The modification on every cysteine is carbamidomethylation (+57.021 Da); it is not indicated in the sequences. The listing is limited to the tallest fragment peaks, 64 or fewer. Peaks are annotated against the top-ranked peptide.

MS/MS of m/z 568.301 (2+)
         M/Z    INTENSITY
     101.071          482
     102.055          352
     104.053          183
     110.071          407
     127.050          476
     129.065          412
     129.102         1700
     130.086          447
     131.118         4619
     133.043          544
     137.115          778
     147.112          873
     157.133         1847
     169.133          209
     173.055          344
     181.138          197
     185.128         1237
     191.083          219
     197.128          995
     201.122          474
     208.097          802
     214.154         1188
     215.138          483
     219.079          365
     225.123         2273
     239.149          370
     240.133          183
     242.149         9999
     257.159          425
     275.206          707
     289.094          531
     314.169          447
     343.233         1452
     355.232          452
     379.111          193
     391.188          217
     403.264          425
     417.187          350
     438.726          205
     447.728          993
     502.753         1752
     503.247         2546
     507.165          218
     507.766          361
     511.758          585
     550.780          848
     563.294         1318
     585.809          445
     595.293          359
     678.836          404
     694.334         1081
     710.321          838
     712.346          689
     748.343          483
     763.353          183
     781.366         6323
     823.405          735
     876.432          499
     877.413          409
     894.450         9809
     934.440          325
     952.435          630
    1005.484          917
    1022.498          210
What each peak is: 147.112 = y1 | 275.206 = y2 | 403.264 = y3 | 563.294 = y4 | 694.334 = y5 | 781.366 = y6 | 391.188 = y6^2 | 894.450 = y7 | 447.728 = y7^2 | 511.758 = y8^2 | 242.149 = b2 | 355.232 = b3 | 129.102 = y1-H2O | 130.086 = y1-NH3 | 763.353 = y6-H2O | 876.432 = y7-H2O | 438.726 = y7-H2O^2 | 1005.484 = y8-NH3 | 502.753 = y8-H2O^2 | 503.247 = y8-NH3^2 | 225.123 = b2-NH3 | 214.154 = a2 | 191.083 = int. SM-CO | 201.122 = int. IS | 219.079 = int. SM | 257.159 = int. QK | 289.094 = int. CQ | 379.111 = int. SMC | 417.187 = int. CQK | 507.165 = int. SMCQ | 101.071 = imm. Q | 104.053 = imm. M | 133.043 = imm. C(cam)
Candidate peptides:
* LQISMCQKK 0.99
Modified residues: only the fixed ones | Calculated mass: 1134.5889 Da | Intensity explained: 68% | Bonds covered: 8 of 8 | Taxon: Homo sapiens | Observed mass: 1134.587 Da | Stretches of unproven order: none

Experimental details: The sample was obtained from Homo sapiens. Recorded for this sample: extract: whole proteome; method: triplex SILAC (light/medium/heavy), basic reversed-phase fractionation, Q Exactive; silac mix: light lenalidomide 1 uM, medium lenalidomide 10 uM, heavy DMSO; fraction: 07. Digestion: trypsin. The fragments were produced by HCD.